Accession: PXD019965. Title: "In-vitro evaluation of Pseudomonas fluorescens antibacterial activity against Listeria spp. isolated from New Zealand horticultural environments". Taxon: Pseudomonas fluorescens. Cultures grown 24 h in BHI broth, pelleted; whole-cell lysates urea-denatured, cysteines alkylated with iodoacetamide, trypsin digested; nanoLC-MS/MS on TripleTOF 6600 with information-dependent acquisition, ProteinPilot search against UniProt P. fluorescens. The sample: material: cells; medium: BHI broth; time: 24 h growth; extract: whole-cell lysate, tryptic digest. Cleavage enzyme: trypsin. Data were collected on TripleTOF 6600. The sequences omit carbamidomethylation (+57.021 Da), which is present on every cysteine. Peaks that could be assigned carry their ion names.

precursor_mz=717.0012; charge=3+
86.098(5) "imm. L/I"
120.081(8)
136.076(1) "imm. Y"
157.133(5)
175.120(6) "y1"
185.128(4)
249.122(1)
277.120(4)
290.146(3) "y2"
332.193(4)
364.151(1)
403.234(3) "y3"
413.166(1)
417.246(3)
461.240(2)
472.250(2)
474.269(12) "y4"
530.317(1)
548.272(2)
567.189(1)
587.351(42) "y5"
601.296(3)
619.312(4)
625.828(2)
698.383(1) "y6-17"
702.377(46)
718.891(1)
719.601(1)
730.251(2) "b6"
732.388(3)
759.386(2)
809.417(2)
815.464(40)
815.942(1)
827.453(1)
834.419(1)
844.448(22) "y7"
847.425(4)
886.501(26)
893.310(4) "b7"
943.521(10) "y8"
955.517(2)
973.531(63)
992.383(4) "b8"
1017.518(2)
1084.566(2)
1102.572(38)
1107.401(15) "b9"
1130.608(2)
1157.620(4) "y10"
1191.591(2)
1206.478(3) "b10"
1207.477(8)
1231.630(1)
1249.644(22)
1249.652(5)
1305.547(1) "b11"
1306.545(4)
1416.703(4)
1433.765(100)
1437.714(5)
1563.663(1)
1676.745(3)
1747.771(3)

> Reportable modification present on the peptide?
No modifications to list.

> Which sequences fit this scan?
YYGGCEYVDVVEQLAIDR (confidence 0.99)
Another precursor seems to contribute: ALFESAIDGLLER/2 at m/z 717.38, with b2 185.128, y3 417.246, b4 461.240, b5 548.272, b6 619.312, y6 702.377, b7 732.388, y7 815.464, b8 847.425, y8 886.501, y9 973.531, y10 1102.572, b11 1130.608, y11 1249.644